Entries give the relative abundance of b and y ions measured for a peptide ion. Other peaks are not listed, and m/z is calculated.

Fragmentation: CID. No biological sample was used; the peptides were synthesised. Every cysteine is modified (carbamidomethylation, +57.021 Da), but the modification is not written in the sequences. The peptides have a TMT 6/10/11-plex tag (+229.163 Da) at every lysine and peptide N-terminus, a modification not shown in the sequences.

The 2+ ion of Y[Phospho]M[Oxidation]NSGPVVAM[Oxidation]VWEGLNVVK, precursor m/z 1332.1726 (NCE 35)
1173.521 100 "b8";
1490.824 62 "y11";
858.561 57 "y6";
1244.558 37 "b9";
987.604 36 "y7";
1805.784 32 "b13";
1272.751 31 "y9";
688.456 28 "y4";
1074.453 28 "b7";
475.344 21 "y2";
1419.787 18 "y10";
1589.892 15 "y12";
376.276 14 "y1";
878.332 14 "b5";
1391.594 14 "b10";
574.413 13 "y3";
1843.035 13 "y15";
1676.742 12 "b12";
1786.013 10 "y14";
1930.067 10 "y16";
734.278 9 "b3";
1975.890 7 "b15";
801.540 6 "y5";
965.537 6 "y16^2+";
473.200 5 "b1";
844.984 5 "y13^2+";
1862.806 5 "b14";
821.310 4 "b4";
975.384 4 "b6";
636.879 3 "y9^2+";
745.916 3 "y11^2+";
620.235 2 "b2";
710.397 2 "y10^2+";
795.450 2 "y12^2+";
1688.961 2 "y13"

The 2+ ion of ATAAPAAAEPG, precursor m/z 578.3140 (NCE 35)
983.536 100 "b9";
173.092 24 "y2";
544.329 12 "b4";
783.456 12 "b7";
854.493 10 "b8";
712.419 6 "b6";
855.421 5 "y10";
302.135 3 "y3";
402.255 3 "b2";
612.299 3 "y7"

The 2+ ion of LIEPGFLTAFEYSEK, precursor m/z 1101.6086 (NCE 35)
1617.836 100 "y12";
585.381 54 "b3";
1203.609 22 "y8";
456.338 19 "b2";
755.414 19 "y4";
1031.525 17 "y6";
1746.879 17 "y13";
1316.694 16 "y9";
886.524 13 "b6";
1859.963 13 "y14";
999.608 12 "b7";
343.254 11 "b1";
884.456 11 "y5";
1447.803 11 "b11";
592.350 9 "y3";
1171.692 7 "b9";
1318.761 7 "b10";
376.276 6 "y1";
1463.762 6 "y10";
1520.783 6 "y11";
1826.941 6 "b14";
739.455 5 "b5";
1610.867 5 "b12";
505.318 4 "y2";
809.422 3 "y12^2+";
1102.562 3 "y7";
682.434 2 "b4";
1697.899 2 "b13"

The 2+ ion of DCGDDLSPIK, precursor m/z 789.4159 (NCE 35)
586.413 100 "y3";
677.276 93 "b4";
376.276 72 "y1";
901.556 54 "y6";
992.419 46 "b7";
673.445 31 "y4";
905.387 28 "b6";
1202.556 28 "b9";
345.197 22 "b1";
792.303 19 "b5";
1233.635 15 "y9";
505.228 10 "b2";
1073.604 9 "y8";
562.249 6 "b3";
489.360 4 "y2";
1089.472 4 "b8";
1016.583 3 "y7";
617.321 2 "y9^2+"

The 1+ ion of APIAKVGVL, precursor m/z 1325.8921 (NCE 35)
1194.797 100 "b8";
1025.692 84 "y8";
939.639 80 "b5";
1038.708 74 "b6";
1095.729 43 "b7";
815.555 10 "y6";
744.518 8 "y5";
582.381 6 "b4";
511.344 4 "b3"

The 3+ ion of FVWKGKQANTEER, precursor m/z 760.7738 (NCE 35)
989.080 100 "b11^2+";
717.465 67 "b6^2+";
1053.601 67 "b12^2+";
304.162 33 "y2";
903.007 33 "y11^2+";
631.339 22 "y9^2+";
874.035 22 "b9^2+";
952.541 22 "y12^2+";
476.307 11 "b2";
602.828 11 "y8^2+";
809.967 11 "y10^2+";
817.013 11 "b8^2+"

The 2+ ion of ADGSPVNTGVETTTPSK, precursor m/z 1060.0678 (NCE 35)
560.288 100 "b4";
1559.775 44 "b14";
863.504 33 "y6";
992.546 29 "y7";
661.408 25 "y4";
1256.632 25 "b11";
1127.589 23 "b10";
1148.636 23 "y9";
870.452 22 "b7";
756.409 21 "b6";
1028.521 21 "b9";
1363.727 21 "y11";
762.456 17 "y5";
1249.684 17 "y10";
376.276 13 "y1";
971.500 12 "b8";
1458.727 10 "b13";
473.256 9 "b3";
1357.680 8 "b12";
1703.901 8 "y15";
416.234 6 "b2";
1091.615 5 "y8";
463.308 4 "y2";
1646.880 3 "y14";
1743.860 3 "b16";
657.341 2 "b5";
852.454 1 "y15^2+";
1462.795 1 "y12"

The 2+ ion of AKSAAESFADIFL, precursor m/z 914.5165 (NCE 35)
718.893 100 "b10^2+";
775.435 46 "b11^2+";
848.969 26 "b12^2+";
661.379 6 "b9^2+";
508.811 4 "b6^2+";
625.861 4 "b8^2+";
552.327 2 "b7^2+";
1016.614 2 "b6";
816.534 1 "b4";
887.571 1 "b5";
1436.779 1 "b10"

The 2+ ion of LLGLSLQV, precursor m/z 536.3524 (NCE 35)
826.560 100 "b6";
626.444 94 "b4";
713.476 70 "b5";
513.360 47 "b3";
446.261 45 "y4";
246.145 34 "y2";
343.254 11 "b1";
456.338 11 "b2";
954.619 11 "b7";
359.229 9 "y3";
616.366 6 "y6";
729.451 6 "y7";
559.345 2 "y5"

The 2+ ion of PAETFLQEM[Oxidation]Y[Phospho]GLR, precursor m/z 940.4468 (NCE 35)
888.503 100 "b6";
527.303 96 "b3";
1145.604 86 "b8";
1016.561 83 "b7";
775.419 76 "b5";
1353.591 57 "y10";
628.350 51 "b4";
735.290 46 "y5";
1105.475 38 "y8";
398.260 34 "b2";
1252.543 33 "y9";
1705.775 31 "b12";
864.332 13 "y6";
1292.639 13 "b9";
345.224 12 "y3";
588.254 12 "y4";
1535.669 9 "b10";
1482.633 8 "y11";
1553.671 8 "y12";
1592.691 6 "b11";
777.339 3 "y12^2+";
992.391 3 "y7";
327.223 2 "b1";
741.820 2 "y11^2+";
496.699 1 "y7^2+"

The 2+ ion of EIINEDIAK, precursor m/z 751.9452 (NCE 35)
943.493 100 "b6";
560.397 92 "y3";
359.213 45 "b1";
918.509 42 "y6";
1031.593 40 "y7";
472.297 39 "b2";
585.381 37 "b3";
675.424 33 "y4";
376.276 29 "y1";
1144.677 27 "y8";
447.313 24 "y2";
828.466 22 "b5";
1056.578 20 "b7";
1127.615 19 "b8";
699.424 15 "b4";
804.466 12 "y5";
572.842 3 "y8^2+";
459.758 2 "y6^2+";
516.300 2 "y7^2+"